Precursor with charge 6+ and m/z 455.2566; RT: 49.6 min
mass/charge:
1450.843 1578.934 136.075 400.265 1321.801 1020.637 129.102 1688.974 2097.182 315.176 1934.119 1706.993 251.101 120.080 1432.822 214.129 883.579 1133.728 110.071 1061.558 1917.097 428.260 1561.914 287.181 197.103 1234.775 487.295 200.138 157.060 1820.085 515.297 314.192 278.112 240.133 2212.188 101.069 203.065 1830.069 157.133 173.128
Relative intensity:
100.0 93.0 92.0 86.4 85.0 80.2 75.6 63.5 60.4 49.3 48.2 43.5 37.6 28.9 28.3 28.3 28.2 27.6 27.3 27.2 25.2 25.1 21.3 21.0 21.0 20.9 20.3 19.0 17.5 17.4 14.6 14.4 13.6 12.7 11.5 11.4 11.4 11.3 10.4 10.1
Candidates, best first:
1. GRTLSDYNIQKESTLHLVLRLRGG (prob. 99%)
Monoisotopic mass: 2725.4987 Da; Error: -1.0 ppm; Intensity explained: 78%; Measured neutral mass: 2725.496 Da
Assigned peaks:
110.071  Imm-H
136.075  Imm-Y
197.103  b2-NH3
203.065  internal SD
214.129  b2
278.112  internal YN
287.181  a3
315.176  b3
400.265  a4
428.260  b4
883.579  y8
1020.637  y9
1133.728  y10
1234.775  y11
1321.801  y12
1432.822  y13-H2O
1450.843  y13
1561.914  y14-NH3
1578.934  y14
1688.974  y15-H2O
1706.993  y15
1820.085  y16
1917.097  y17-NH3
1934.119  y17
2097.182  y18

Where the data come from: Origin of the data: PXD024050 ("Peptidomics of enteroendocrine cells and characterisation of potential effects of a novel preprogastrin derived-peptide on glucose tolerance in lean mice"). Sample species: Mus musculus. A protease was not used on the sample before the peptides were measured. Note that the instrument was Q Exactive.